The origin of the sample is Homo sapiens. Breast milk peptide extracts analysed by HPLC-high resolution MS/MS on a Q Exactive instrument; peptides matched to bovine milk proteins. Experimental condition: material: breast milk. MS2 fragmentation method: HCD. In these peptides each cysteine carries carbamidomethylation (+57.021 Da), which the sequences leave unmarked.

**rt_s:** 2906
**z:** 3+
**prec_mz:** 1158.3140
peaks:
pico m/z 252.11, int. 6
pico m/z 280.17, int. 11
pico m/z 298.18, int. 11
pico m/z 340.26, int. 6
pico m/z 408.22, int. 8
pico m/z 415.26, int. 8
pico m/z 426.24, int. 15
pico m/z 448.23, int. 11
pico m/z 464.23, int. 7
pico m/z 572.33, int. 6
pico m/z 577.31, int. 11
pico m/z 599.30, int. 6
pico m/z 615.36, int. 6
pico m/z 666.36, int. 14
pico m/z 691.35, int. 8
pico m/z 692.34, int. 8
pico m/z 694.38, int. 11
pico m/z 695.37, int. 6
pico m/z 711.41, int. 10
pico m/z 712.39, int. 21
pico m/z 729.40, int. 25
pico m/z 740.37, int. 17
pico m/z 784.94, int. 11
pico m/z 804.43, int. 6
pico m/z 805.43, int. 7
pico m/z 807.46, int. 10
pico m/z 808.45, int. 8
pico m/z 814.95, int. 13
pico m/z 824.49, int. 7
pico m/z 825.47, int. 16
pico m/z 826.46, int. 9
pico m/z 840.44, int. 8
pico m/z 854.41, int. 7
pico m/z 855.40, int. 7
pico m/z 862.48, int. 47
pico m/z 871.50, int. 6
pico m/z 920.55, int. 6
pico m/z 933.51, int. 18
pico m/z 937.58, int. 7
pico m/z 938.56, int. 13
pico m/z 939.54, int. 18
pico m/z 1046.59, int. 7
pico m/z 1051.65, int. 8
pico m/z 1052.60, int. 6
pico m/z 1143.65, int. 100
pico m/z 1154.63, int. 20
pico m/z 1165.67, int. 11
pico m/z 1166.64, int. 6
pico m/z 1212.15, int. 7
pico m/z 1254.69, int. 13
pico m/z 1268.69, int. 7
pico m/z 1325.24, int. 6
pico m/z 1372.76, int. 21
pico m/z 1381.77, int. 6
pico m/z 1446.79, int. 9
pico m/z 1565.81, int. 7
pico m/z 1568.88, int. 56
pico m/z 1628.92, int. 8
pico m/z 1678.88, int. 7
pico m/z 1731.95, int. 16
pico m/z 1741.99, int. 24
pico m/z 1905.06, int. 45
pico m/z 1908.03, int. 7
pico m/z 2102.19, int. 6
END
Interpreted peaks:
* 415.26 = y4
* 666.36 = y6 +HN
* 862.48 = y8 +PV
* 933.51 = y9 +A
* 1046.59 = y10 +L
* 1143.65 = y11 +P
* 572.33 = y11^2+
* 1372.76 = y13 +TQ
* 1568.88 = y15 +PV
* 784.94 = y15^2+
* 1731.95 = y16 +Y
* 1154.63 = y21^2+
* 340.26 = b3 +LLL
* 712.39 = b6 +N(deam)QE
* 825.47 = b7 +L
* 938.56 = b8 +L
* 1051.65 = b9 +L
* 1628.92 = b14
* 814.95 = b14^2+
* 1741.99 = b15 +I
* 871.50 = b15^2+
* 1905.06 = b16 +Y
* 1254.69 = y12-NH3
* 694.38 = b6-H2O
* 695.37 = b6-NH3
* 807.46 = b7-H2O
* 808.45 = b7-NH3
* 920.55 = b8-H2O
* 252.11 = internal-HN
* 280.17 = internal-PVT-H2O
* 298.18 = internal-PVT
* 426.24 = internal-LNPT
* 448.23 = internal-PVHN
* 464.23 = internal-PTHQ
* 577.31 = internal-PTHQI
* 615.36 = internal-PLAPVH
* 740.37 = internal-PTHQIY
Candidate sequences:
  LLLN(deam)QELLLNPTHQIYPVTQPLAPVHNPISV (50%)
  LLLNQ(deam)ELLLNPTHQIYPVTQPLAPVHNPISV (25%)
  LLLNQELLLN(deam)PTHQIYPVTQPLAPVHNPISV (20%)
The fragments leave the site open.
Protein: Beta-casein (CSN2, P05814)
Residues: 196-226
Taxon: Homo sapiens